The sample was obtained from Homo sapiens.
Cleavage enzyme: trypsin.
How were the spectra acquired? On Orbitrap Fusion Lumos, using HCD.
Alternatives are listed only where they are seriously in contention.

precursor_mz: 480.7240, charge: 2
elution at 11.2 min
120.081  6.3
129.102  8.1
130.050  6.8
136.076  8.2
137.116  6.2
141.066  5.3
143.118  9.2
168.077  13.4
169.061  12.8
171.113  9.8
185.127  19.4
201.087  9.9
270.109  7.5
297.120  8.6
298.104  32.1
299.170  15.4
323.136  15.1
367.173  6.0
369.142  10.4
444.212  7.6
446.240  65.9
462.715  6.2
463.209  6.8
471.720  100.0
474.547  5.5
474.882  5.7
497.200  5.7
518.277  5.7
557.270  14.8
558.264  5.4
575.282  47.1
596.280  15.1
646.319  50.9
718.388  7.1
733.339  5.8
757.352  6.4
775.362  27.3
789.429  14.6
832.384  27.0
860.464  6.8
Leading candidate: QGEAEFNR[Label:13C(6)15N(4)] (prob. 0.99)
Chemical formula: C33[13C]6H59N9[15N]4O15 | Error: -0.2 ppm | Explained intensity: 73% | Bonds covered: 7 of 7 | From protein: Alpha-actinin-4 (ACTN4, O43707) | Order not shown by the fragments: none
Fragment ions: 471.720 prec-H2O^2, 446.240 y3, 646.319 y5, 575.282 y4, 298.104 b3-NH3, 775.362 y6, 832.384 y7, 185.127 y1, 299.170 y2, 557.270 y4-H2O, 168.077 b2-H2O, 169.061 b2-NH3, 369.142 b4-NH3, 201.087 int(EA), 297.120 b3-H2O, 757.352 y6-H2O, 120.081 imm F, 497.200 b5-H2O